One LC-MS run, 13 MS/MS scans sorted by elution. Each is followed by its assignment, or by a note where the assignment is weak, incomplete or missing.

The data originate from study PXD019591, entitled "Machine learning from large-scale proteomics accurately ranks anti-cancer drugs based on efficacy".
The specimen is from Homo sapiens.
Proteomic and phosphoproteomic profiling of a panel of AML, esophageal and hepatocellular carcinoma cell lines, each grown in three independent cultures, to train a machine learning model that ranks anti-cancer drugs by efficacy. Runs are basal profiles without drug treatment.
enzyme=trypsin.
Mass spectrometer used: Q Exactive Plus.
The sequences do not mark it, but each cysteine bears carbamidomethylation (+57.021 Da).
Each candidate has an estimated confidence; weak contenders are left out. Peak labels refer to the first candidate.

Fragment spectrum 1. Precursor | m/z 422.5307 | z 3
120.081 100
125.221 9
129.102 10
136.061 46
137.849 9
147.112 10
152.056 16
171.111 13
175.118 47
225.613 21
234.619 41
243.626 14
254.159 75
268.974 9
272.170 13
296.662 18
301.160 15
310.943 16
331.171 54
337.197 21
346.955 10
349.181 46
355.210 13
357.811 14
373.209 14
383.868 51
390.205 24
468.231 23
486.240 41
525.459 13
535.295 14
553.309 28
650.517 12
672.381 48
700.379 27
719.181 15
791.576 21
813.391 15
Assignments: imm. F (120.081), b2 (254.159), y3-H2O (331.171), y1 (175.118), y3 (349.181), y4 (486.240), y4-H2O++ (234.619), y4-H2O (468.231), b3-H2O (337.197), y7-H3PO4 (813.391), b5-H3PO4 (535.295), y4++ (243.626), b3 (355.210)
Likeliest peptide: RPTPT(+79.97)FHSSR
Chance of being right: 0.55
Other contenders: RPTPTFHSS(+79.97)R, 0.20; RPTPTFHS(+79.97)SR, 0.15; RPT(+79.97)PTFHSSR, 0.10

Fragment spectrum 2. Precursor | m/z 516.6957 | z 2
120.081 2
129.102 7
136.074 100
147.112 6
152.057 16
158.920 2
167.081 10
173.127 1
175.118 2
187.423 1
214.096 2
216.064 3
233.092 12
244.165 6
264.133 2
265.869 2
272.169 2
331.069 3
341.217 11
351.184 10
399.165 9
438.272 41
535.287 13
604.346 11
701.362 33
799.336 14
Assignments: imm. Y (136.074), y4 (438.272), b2-H3PO4 (233.092), y6-H3PO4 (604.346), y3 (341.217), y1-H2O (129.102), y2 (244.165), y1 (147.112), b2 (331.069)
Likeliest peptide: YS(+79.97)PS(+79.97)PPPK
Chance of being right: 0.99

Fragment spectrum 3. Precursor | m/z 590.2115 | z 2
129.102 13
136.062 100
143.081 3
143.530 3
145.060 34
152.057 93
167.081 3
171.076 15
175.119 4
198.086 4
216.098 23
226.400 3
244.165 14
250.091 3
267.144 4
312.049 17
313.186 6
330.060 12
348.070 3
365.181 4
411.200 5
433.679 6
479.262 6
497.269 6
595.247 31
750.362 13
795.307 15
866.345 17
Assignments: b2 (145.060), y5 (595.247), b3 (216.098), y8-H3PO4 (866.345), y7-H3PO4 (795.307), y2 (244.165), y1-H2O (129.102), y8-H3PO4++ (433.679), y5-H3PO4 (497.269), y3-H3PO4 (313.186), b3-H2O (198.086)
Likeliest peptide: SGAAS(+79.97)MPSS(+79.97)PK
Chance of being right: 0.95

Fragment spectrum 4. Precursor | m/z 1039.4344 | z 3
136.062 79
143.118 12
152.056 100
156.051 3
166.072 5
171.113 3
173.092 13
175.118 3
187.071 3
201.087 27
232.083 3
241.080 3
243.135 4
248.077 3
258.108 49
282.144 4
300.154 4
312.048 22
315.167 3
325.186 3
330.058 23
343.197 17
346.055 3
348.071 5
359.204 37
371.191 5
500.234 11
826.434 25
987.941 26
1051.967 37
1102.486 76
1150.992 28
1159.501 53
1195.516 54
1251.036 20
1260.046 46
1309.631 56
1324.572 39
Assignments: y21-H3PO4++ (1102.486), y12-H3PO4 (1309.631), y23-H3PO4++ (1195.516), b3 (258.108), y24-H3PO4++ (1260.046), y25-H3PO4++ (1324.572), y20-H3PO4++ (1051.967), y3 (359.204), b2 (201.087), y18-H3PO4++ (987.941), y8-H3PO4 (826.434), a4 (343.197), a2 (173.092), int GL-CO (143.118), b5 (500.234), b4 (371.191), int EGL (300.154), int LE (243.135), int EGL-H2O (282.144), int GL (171.113), int EG (187.071), y1 (175.118)
Likeliest peptide: AEGLEEADTGASGCHSHPEEQPTSIS(+79.97)PSR
Chance of being right: 0.70
Other contenders: AEGLEEADTGASGCHSHPEEQPTS(+79.97)ISPSR, 0.15; AEGLEEADTGASGCHSHPEEQPT(+79.97)SISPSR, 0.05

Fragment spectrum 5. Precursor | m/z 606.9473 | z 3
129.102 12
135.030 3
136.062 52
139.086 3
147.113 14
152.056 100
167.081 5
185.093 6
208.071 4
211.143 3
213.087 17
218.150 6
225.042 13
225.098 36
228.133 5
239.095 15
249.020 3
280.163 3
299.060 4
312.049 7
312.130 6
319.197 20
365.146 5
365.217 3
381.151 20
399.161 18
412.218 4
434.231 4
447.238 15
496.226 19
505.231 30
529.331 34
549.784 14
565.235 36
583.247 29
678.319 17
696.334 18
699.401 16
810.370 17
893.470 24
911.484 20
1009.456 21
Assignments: b2 (225.098), b6-H2O (565.235), y5 (529.331), y9++ (505.231), b6 (583.247), y9 (1009.456), y9-H3PO4 (911.484), y3 (319.197), b4-H2O (381.151), y9-H2O++ (496.226), b7 (696.334), b4 (399.161), b7-H2O (678.319), b8 (810.370), int PD (213.087), y7-H3PO4 (699.401), y1 (147.113), y1-H2O (129.102), b3 (312.130), int SP (185.093), y2 (218.150), int SP-H2O (167.081), int LN (228.133), int PSLN (412.218), int PI (211.143)
Likeliest peptide: SHSSPSLNPDT(+79.97)SPITAK
Chance of being right: 0.85
Other contenders: SHSSPSLNPDTS(+79.97)PITAK, 0.10

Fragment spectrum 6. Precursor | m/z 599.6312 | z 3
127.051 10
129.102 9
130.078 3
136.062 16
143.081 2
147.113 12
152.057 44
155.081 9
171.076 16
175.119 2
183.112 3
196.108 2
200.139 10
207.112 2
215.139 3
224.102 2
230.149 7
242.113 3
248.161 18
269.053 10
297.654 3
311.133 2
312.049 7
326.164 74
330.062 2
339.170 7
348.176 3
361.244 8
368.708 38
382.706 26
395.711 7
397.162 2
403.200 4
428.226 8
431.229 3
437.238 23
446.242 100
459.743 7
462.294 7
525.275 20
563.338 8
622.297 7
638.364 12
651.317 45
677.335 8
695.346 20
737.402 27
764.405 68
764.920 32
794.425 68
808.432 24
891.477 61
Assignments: y9++ (446.242), y8 (794.425), y9 (891.477), y15++ (764.920), y7 (737.402), b8-H3PO4 (808.432), y9-H2O++ (437.238), b7-H3PO4 (695.346), b11-H3PO4++ (525.275), y2 (248.161), b2-H3PO4 (171.076), int PGRVDL (638.364), y1 (147.113), b2 (269.053), y1-H2O (129.102), int PG (155.081), y5 (563.338), int GRVD (428.226), y3 (361.244), y2-H2O (230.149), y4 (462.294), int PGS (242.113), b7-H3PO4++ (348.176), int TL (215.139), b7++ (397.162), int PGS-H2O (224.102)
Likeliest peptide: TS(+79.97)PGRVDLPGSSTTLTK
Chance of being right: 0.98

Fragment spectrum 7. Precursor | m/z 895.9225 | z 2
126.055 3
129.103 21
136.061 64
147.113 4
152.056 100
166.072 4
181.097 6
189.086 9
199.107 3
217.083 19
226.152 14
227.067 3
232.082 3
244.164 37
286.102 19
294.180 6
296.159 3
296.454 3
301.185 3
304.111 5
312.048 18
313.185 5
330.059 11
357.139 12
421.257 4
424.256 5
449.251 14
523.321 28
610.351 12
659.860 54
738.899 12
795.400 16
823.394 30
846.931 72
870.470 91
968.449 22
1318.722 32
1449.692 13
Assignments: y8-H3PO4 (870.470), precursor-H3PO4++ (846.931), y12-H3PO4++ (659.860), y2 (244.164), y12-H3PO4 (1318.722), b8 (823.394), y5-H3PO4 (523.321), y8 (968.449), y1-H2O (129.103), b2 (217.083), b3-H2O (286.102), a8 (795.400), int PTLH (449.251), y2-H2O (226.152), b14-H3PO4 (1449.692), b4-H2O (357.139), y14-H3PO4++ (738.899), y6-H3PO4 (610.351), a2 (189.086), int PT-H2O (181.097), y3-H3PO4 (313.185), b3 (304.111), y1 (147.113), int PT (199.107)
Likeliest peptide: SESAPTLHPYSPLS(+79.97)PK
Chance of being right: 0.98

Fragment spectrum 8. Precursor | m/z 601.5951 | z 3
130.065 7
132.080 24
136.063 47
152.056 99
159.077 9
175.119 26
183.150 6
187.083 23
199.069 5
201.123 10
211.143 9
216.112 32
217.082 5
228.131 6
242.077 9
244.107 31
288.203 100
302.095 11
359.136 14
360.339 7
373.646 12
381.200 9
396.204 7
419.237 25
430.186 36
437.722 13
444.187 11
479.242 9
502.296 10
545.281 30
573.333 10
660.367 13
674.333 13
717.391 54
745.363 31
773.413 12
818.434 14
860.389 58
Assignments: y2 (288.203), y7 (717.391), y1 (175.119), y8 (818.434), y6 (660.367), y4 (502.296), y5 (573.333), b2 (211.143), a2 (183.150)
Likeliest peptide: LPS(+79.97)GSGAAS(+79.97)PTGSAVDIR
Chance of being right: 0.45
Other contenders: LPSGS(+79.97)GAAS(+79.97)PTGSAVDIR, 0.35; something unlisted, 0.20

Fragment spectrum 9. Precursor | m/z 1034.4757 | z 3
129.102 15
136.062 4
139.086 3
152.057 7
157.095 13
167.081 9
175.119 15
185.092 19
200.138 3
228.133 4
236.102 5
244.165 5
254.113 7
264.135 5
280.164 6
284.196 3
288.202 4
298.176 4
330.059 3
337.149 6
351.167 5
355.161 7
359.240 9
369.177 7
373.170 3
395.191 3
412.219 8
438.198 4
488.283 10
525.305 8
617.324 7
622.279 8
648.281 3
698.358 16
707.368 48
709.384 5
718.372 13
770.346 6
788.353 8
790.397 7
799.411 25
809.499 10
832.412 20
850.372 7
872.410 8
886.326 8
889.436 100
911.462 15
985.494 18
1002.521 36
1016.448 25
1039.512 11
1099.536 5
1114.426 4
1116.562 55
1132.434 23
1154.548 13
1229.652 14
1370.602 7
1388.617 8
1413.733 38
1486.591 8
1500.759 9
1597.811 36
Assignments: y8 (889.436), y10 (1116.562), y13++ (707.368), y13 (1413.733), y9 (1002.521), y15 (1597.811), y15++ (799.411), b10 (1132.434), y7 (832.412), b3++ (185.092), y19++ (985.494), y13-H2O++ (698.358), y1 (175.119), y11 (1229.652), y6 (718.372), y4 (488.283), y14 (1500.759), y3 (359.240), int PSLNL (525.305), b6-H3PO4 (622.279), int PSLN (412.219), y8-NH3 (872.410), b8-H2O (886.326), b14-H2O (1486.591), y5 (617.324), b3 (369.177), int PSL-H2O (280.164), y21++ (1099.536), b3-H2O (351.167), b10-H2O (1114.426), int LN (228.133), y2 (288.202), int PSL (298.176), int PSST (373.170), int LN-CO (200.138)
Likeliest peptide: (-17.03)-QEKPSS(+79.97)PSPMPSSTPSPSLNLGNTEEAIR
Chance of being right: 0.55
Other contenders: (-17.03)-QEKPSSPS(+79.97)PMPSSTPSPSLNLGNTEEAIR, 0.20; (-17.03)-QEKPS(+79.97)SPSPMPSSTPSPSLNLGNTEEAIR, 0.20

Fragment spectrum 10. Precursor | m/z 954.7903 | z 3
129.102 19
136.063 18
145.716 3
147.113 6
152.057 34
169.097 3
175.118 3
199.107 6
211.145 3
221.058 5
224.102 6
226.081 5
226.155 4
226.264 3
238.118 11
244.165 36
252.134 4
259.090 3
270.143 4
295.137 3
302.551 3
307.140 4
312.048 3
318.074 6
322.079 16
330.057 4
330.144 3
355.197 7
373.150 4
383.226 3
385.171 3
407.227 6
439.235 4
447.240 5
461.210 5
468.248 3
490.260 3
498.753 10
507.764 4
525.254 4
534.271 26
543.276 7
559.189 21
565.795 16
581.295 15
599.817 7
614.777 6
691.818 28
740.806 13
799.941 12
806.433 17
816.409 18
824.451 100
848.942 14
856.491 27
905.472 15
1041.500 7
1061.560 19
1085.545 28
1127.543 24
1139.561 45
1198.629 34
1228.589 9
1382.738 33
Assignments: y8 (824.451), y2 (244.165), b12 (1198.629), b14 (1382.738), y14-H3PO4++ (691.818), b11 (1085.545), b11-H2O++ (534.271), y1-H2O (129.102), y11-H3PO4 (1061.560), b8 (816.409), y8-H2O (806.433), int PGS(+79.97) (322.079), int PPGSLE (581.295), y14++ (740.806), b10-H2O++ (498.753), b11++ (543.276), b12++ (599.817), y3-H2O (355.197), int TP (199.107), y1 (147.113), y12-H3PO4++ (614.777), y9-H3PO4++ (447.240), y2-H2O (226.155), int PTA (270.143), int PPG (252.134), int AP (169.097), int PTAI (383.226)
Likeliest peptide: KADTTTPTPTAILAPGS(+79.97)PAS(+79.97)PPGSLEPK
Chance of being right: 0.90

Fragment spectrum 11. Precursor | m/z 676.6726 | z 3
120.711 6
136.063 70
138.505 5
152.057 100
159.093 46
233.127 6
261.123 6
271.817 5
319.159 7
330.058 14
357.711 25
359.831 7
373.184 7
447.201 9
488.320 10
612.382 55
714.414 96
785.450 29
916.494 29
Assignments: y6 (714.414), imm. W (159.093), y7 (785.450), y8 (916.494), y6++ (357.711), y4 (488.320)
Likeliest peptide: KSLVGTPY(+79.97)WMAPELISR
Chance of being right: 0.40
Other contenders: KSLVGT(+79.97)PYWMAPELISR, 0.40; KS(+79.97)LVGTPYWMAPELISR, 0.10

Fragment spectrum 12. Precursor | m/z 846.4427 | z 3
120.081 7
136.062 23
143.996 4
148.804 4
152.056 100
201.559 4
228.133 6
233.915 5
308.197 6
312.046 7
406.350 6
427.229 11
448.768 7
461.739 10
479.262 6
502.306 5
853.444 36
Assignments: y8 (853.444), y8++ (427.229), y9-H3PO4++ (461.739), int LPP (308.197), b2 (228.133), int PPPPL (502.306)
Likeliest peptide: NLPPLPSLPPPPLPSS(+79.97)PPPSSVNR
Chance of being right: 0.45
Other contenders: NLPPLPSLPPPPLPS(+79.97)SPPPSSVNR, 0.10; NLPPLPS(+79.97)LPPPPLPSSPPPSSVNR, 0.05; something unlisted, 0.40

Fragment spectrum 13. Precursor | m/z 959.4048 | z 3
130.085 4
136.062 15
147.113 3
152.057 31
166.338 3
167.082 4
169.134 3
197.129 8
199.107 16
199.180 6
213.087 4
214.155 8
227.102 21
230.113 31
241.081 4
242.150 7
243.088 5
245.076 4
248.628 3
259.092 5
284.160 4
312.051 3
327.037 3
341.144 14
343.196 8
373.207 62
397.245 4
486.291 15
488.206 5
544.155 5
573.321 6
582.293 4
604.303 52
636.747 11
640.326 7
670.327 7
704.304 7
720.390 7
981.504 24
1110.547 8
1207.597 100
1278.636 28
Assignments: y10 (1207.597), y3 (373.207), y10++ (604.303), int TQ (230.113), y11 (1278.636), y8 (981.504), int PE (227.102), int PE-CO (199.107), y4 (486.291), int PEN (341.144), a2 (214.155), b3 (343.196), y9 (1110.547), b2 (242.150), y6 (720.390), y5 (573.321), int EE (259.092), b5-H2O (582.293), int EE-H2O (241.081), int ED (245.076), y1-NH3 (130.085), y1 (147.113)
Likeliest peptide: QITQEEDDS(+79.97)DEEVAPENFFSLPEK
Chance of being right: 0.85
Other contenders: QIT(+79.97)QEEDDSDEEVAPENFFSLPEK, 0.05